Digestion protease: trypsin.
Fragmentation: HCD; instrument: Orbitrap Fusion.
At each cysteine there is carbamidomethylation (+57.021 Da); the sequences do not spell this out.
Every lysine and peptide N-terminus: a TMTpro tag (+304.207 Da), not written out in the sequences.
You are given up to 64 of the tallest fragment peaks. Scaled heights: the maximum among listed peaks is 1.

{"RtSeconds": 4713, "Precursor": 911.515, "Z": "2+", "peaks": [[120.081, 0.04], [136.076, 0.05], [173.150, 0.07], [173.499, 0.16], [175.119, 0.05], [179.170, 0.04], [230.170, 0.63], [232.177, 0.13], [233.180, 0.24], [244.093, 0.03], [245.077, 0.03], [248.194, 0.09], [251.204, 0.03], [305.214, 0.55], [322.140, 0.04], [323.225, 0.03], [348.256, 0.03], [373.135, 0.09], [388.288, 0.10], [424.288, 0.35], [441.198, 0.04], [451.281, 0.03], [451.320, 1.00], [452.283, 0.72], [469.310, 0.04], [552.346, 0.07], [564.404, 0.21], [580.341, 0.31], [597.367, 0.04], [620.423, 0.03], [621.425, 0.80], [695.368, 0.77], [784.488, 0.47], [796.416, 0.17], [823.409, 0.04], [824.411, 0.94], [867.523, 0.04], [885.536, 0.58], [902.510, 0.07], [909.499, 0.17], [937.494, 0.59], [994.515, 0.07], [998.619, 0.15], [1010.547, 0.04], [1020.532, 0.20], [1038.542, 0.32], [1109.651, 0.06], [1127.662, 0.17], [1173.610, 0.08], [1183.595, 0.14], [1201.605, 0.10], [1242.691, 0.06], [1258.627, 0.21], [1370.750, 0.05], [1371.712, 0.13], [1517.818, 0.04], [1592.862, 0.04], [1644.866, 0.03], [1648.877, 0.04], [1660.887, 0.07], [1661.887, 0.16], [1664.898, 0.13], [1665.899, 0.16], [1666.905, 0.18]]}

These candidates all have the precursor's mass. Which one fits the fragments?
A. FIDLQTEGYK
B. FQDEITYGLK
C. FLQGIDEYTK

The answer is B. Matches among the b and y ions: 4 for A, 18 for B and 4 for C.

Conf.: confident, 99%
Explained peaks: 451.320 is y1+, 824.411 is b4+, 621.425 is y3+, 695.368 is b3+, 452.283 is b1+, 937.494 is b5+, 885.536 is y5+, 305.214 is cleaved tag, 784.488 is y4+, 424.288 is a1+, 1038.542 is b6+, 580.341 is b2+, 1258.627 is b8+, 564.404 is y2+, 1020.532 is b6-H2O+, 796.416 is a4+, 1127.662 is y7+, 909.499 is a5+, 998.619 is y6+, 1183.595 is b7-H2O+, 1371.712 is b9+, 1201.605 is b7+, 373.135 is int QDE, 1173.610 is a7+, 552.346 is a2+, 902.510 is parent-H2O++, 1242.691 is y8+, 1109.651 is y7-H2O+, 1370.750 is y9+, 136.076 is immonium Y, 120.081 is immonium F, 1010.547 is a6+, 867.523 is y5-H2O+, 322.140 is int TYG, 245.077 is int DE, 244.093 is int QD